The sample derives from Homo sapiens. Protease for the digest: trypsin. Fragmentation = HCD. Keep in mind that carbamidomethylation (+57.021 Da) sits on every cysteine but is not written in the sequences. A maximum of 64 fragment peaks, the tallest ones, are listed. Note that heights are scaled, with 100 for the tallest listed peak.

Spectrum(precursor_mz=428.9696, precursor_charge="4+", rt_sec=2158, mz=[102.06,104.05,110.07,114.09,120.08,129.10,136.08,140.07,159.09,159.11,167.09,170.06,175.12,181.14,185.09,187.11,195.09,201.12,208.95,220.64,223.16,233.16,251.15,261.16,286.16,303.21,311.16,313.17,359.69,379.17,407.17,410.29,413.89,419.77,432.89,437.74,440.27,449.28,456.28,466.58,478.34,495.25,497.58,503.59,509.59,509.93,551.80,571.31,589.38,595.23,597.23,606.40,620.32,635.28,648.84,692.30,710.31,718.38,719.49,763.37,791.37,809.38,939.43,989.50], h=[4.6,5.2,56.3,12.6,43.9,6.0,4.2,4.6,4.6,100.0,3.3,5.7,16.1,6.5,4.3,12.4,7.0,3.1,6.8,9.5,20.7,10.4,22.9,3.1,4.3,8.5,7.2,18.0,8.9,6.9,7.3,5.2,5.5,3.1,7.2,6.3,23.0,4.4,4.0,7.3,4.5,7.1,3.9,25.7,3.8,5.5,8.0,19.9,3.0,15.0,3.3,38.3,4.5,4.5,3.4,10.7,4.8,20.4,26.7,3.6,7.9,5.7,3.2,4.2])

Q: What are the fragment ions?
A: y1 +R at 175.12, y2 +K at 303.21, y3 +H at 440.27, y3^2 at 220.64, y4 +M at 571.31, y4^2 at 286.16, y5 +F at 718.38, y5^2 at 359.69, y7^2 +GV at 437.74, y8 +D at 989.50, y8^2 at 495.25, y9^2 +L at 551.80, y10^2 +H at 620.32, y10^3 at 413.89, y11^2 +G at 648.84, y11^3 at 432.89, y12^3 +T at 466.58, y13^3 +E at 509.59, b2 +SV at 187.11, a2 at 159.11, int. GH-CO at 167.09, int. GH at 195.09, int. HL-CO at 223.16, int. HL at 251.15, imm(E) at 102.06, imm(M) at 104.05, imm(H) at 110.07, imm(F) at 120.08, y13^3 iso1 at 509.93

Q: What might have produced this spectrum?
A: SVETGHLDGVFMHKR, probability 99%

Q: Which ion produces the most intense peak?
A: Assignment for m/z 159.11: a2, i.e. the first 2 residues (SV), charge 1+, minus CO.

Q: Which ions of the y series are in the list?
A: y1, y2, y3, y4, y5, y7, y8, y9, y10, y11, y12 and y13.

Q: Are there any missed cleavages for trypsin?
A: No cut occurred after K14, so the count is 1.